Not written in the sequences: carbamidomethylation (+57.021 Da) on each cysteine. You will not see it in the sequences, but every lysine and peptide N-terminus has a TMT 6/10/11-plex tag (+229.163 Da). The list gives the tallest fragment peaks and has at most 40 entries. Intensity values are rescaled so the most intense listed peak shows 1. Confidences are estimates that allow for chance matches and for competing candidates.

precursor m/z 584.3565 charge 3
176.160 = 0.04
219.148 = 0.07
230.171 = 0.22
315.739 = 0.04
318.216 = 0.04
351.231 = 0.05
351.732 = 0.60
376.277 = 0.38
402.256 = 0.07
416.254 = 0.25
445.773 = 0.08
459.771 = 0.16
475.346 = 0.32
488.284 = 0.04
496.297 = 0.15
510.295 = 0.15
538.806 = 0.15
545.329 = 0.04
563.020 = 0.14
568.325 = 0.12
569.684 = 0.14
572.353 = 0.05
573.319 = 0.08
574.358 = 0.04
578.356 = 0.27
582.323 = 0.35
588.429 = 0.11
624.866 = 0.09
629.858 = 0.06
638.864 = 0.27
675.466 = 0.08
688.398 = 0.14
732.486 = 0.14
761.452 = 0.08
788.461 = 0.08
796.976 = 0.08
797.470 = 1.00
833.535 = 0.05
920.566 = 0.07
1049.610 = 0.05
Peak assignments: 230.171 cleaved tag, 351.732 b2^2, 376.277 y1, 416.254 b3^2, 459.771 b4^2, 475.346 y2, 510.295 b5^2, 538.806 b6^2, 573.319 b7-H2O^2, 578.356 precursor-H2O^3, 582.323 b7^2, 588.429 y3, 629.858 b8-H2O^2, 638.864 b8^2, 675.466 y4, 688.398 b9^2, 732.486 y5, 833.535 y6, 920.566 y7, 1049.610 y8
First choice: KDESTGSLVK (99%)
Mods: only the fixed ones | Precursor error: +1.8 ppm | Explained intensity: 61% | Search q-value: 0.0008 | Protein: Transmembrane 9 superfamily member (CHLRE_10g439850v5, A8IIL1) | Residues: 140-149 | Species: Chlamydomonas reinhardtii | Neutral mass: 1750.048 Da | Residues the ladder does not order: K1-D2

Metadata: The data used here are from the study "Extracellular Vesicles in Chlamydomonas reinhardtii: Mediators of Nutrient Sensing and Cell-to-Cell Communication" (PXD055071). Sample from Chlamydomonas reinhardtii. Conditions of this sample: material: extracellular vesicles from culture medium. Peptides were produced with trypsin as the protease. The spectra come from Orbitrap Fusion, and fragmentation was by HCD.